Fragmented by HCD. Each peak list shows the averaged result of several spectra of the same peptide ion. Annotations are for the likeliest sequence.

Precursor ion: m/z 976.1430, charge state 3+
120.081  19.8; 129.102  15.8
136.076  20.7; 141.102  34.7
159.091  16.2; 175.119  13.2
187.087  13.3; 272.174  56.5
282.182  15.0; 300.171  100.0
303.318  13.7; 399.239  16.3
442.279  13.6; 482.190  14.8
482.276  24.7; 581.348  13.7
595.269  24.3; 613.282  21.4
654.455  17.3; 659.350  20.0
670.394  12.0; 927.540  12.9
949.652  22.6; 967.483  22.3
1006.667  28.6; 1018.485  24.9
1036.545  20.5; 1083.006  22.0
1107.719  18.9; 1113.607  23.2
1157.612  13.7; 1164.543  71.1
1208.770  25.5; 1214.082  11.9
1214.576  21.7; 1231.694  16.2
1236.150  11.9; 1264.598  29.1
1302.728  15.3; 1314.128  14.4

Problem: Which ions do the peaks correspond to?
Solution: [(136.076, "immonium Y"), (159.091, "immonium W"), (175.119, "y(1)"), (272.174, "y(2)"), (300.171, "b(2)"), (399.239, "b(3)"), (442.279, "y(4)"), (482.276, "b(4)-H2O"), (581.348, "b(5)-H2O"), (670.394, "y(6)"), (927.540, "y(8)"), (1018.485, "y(17)^2"), (1083.006, "y(18)^2"), (1113.607, "y(9)"), (1164.543, "y(19)^2"), (1214.082, "y(20)^2"), (1214.576, "y(20)^2 13C"), (1264.598, "y(21)^2"), (1314.128, "y(22)^2")]

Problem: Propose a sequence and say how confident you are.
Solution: LWVTVYESDDEAYEIWEKEVGIPR (prob. 99%)

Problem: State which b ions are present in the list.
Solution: b2 and b3.

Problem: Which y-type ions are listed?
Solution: y1, y2, y4, y6, y8, y9, y17, y18, y19, y20, y21 and y22.

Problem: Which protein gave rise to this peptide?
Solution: Alanine--tRNA ligase (alaS, P00957), residues 128 to 151.